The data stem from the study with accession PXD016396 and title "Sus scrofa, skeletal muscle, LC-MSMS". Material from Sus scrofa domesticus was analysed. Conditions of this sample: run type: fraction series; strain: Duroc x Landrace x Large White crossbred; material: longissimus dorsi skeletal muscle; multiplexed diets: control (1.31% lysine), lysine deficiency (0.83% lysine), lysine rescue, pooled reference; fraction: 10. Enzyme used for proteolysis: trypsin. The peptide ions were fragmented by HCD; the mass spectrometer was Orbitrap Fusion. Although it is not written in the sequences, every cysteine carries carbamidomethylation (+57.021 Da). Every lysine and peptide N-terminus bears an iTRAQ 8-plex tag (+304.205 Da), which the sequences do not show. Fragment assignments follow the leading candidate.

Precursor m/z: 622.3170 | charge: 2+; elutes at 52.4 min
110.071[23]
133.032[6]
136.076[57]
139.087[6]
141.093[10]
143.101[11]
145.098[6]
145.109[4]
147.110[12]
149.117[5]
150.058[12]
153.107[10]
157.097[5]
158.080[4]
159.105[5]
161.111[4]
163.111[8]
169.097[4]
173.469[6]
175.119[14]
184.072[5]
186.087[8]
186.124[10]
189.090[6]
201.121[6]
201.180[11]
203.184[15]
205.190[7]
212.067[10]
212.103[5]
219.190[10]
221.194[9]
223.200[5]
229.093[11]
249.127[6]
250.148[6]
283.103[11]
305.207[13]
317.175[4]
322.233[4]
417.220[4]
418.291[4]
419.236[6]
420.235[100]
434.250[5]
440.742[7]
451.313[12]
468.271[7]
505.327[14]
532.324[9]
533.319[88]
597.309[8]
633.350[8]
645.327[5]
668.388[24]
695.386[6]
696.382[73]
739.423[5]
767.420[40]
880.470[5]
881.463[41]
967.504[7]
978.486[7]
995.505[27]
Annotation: 150.058: y1 | 249.127: y2 | 420.235: b1 | 533.319: b2 | 696.382: b3 | 767.420: b4 | 881.463: b5 | 995.505: b6 | 978.486: b6-NH3 | 505.327: a2 | 668.388: a3 | 739.423: a4 | 967.504: a6 | 186.087: int AN | 229.093: int NN | 136.076: Imm-Y
Ranking:
* DLYANNVM (prob. 0.99)
Modified residues: only the fixed ones
Molecular formula: C47[13C]7H86N13[15N]O17S
Intensity explained: 59%
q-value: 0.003
Observed mass: 1242.619 Da
Stretches of unproven order: none